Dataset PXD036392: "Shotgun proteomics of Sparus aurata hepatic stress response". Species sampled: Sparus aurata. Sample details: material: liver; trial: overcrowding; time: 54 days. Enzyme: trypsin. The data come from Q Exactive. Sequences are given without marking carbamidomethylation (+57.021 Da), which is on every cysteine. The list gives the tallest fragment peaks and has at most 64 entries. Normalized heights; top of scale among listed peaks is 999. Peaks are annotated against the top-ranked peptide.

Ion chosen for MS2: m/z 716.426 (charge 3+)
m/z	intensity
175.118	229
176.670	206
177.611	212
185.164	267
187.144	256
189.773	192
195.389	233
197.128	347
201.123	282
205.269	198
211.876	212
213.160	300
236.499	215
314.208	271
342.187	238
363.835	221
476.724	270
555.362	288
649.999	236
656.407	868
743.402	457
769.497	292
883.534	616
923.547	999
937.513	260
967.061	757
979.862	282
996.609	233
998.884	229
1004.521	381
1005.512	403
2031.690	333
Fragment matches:
175.118 → y1
185.164 → internal-VI-CO
187.144 → a2
197.128 → b2-H2O
213.160 → internal-VI
555.362 → y5
656.407 → y6
769.497 → y7
883.534 → y8
923.547 → y17++
967.061 → y18++
996.609 → y9
Proposed peptide: LTSPEALRPSVINITGPLIR
Certainty: 90%
Competing matches: nothing close
PTMs: none
Calculated monoisotopic mass: 2146.2474 Da
Cleavages seen: 8 of 19
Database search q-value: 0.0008
Protein: GCN1 activator of EIF2AK4 (GCN1, A0A671VTA2)
Protein positions: 2281-2300
Organism: Sparus aurata